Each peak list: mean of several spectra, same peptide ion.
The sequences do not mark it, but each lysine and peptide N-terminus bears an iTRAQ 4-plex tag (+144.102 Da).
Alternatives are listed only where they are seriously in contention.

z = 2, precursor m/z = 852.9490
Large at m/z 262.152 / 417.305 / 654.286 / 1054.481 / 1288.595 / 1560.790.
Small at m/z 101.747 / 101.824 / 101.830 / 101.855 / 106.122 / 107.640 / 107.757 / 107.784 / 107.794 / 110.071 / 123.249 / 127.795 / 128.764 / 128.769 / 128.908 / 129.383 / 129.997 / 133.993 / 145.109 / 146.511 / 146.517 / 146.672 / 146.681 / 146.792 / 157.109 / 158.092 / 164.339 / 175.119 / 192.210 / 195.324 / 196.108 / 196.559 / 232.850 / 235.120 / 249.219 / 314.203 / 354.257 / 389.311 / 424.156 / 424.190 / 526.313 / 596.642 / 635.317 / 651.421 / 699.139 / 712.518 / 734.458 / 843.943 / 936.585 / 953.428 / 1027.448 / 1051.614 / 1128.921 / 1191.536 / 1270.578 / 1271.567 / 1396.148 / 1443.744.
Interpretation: KPHTAIDYNDSR
Confidence: 99%
Not ruled out: -
Monoisotopic mass: 1703.8835 Da; Matched intensity: 77%; Cleavages seen: 8 of 11; Order not fixed by the main ion series: A5-I6, Y8-D10
Fragment ions: 175.119 is y1, 262.152 is y2, 654.286 is y5, 953.428 is y8, 1054.481 is y9, 1191.536 is y10, 1288.595 is y11, 417.305 is b1, 651.421 is b3, 936.585 is b6, 1051.614 is b7, 526.313 is b7(2+), 1443.744 is b10, 157.109 is y1-18, 158.092 is y1-17, 1270.578 is y11-18, 1271.567 is y11-17, 734.458 is b4-18, 389.311 is a1, 843.943 is precursor-18(2+), 235.120 is internal-PH, 635.317 is internal-PHTAID, 110.071 is imm H, 145.109 is whole tag

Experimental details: Origin (species): Plasmodium falciparum. For these spectra the fragmentation method was HCD.